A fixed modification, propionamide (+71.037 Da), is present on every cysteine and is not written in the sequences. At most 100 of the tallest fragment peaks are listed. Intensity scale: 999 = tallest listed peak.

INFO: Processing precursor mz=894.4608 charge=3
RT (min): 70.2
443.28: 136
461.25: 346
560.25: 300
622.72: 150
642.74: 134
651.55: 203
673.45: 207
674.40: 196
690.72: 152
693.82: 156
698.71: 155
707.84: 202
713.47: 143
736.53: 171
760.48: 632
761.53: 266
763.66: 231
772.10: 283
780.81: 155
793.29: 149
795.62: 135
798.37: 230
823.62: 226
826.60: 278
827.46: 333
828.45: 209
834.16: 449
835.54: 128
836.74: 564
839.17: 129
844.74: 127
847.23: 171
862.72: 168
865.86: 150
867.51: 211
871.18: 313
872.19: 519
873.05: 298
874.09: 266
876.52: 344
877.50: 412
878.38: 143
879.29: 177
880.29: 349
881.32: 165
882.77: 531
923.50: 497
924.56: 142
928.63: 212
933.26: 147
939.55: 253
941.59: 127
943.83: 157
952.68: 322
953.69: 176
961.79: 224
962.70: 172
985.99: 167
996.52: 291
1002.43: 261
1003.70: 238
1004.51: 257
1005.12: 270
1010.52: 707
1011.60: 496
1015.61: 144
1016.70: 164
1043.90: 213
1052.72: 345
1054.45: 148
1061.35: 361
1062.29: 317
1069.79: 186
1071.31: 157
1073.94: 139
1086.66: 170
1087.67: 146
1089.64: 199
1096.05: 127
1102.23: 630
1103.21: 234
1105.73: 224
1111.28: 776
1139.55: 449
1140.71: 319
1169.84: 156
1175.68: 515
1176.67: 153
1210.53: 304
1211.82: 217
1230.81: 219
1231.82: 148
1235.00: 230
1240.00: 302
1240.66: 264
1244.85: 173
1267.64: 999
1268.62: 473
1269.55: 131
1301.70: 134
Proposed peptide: LKDINELLM(ox)GTGIGAESYSLVEQGK
ID confidence: 99%
Mods: oxidation on M9; Formula: C116H193N29O41S; Theoretical neutral mass: 2680.3629 Da; Precursor error: -0.9 ppm; Backbone bonds with an ion: 16 of 24; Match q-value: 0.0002; Residues the ladder does not order: L1-E6, G10-G12, G24-K25
Assignments: 461.25 -> y4, 560.25 -> y5, 673.45 -> y6, 760.48 -> y7, 923.50 -> y8, 1010.52 -> y9, 1139.55 -> y10, 1210.53 -> y11, 1267.64 -> y12, 798.37 -> y16(2+), 872.19 -> y17(2+), 928.63 -> y18(2+), 713.47 -> b6, 939.55 -> b8, 1086.66 -> b9, 1301.70 -> b12, 651.55 -> b12(2+), 707.84 -> b13(2+), 736.53 -> b14(2+), 772.10 -> b15(2+), 836.74 -> b16(2+), 880.29 -> b17(2+), 961.79 -> b18(2+), 1005.12 -> b19(2+), 1111.28 -> b21(2+), 1175.68 -> b22(2+), 1240.00 -> b23(2+), 443.28 -> y4-H2O, 761.53 -> y7 isotope, 924.56 -> y8 isotope, 1011.60 -> y9 isotope, 1087.67 -> b9 isotope, 1140.71 -> y10 isotope, 1268.62 -> y12 isotope

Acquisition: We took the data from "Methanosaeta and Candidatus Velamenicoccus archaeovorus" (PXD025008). Proteins were subjected to digestion with trypsin. Instrument used: LTQ Orbitrap Velos. Fragmentation used: CID. Expect fragment mass errors of up to 0.5 m/z.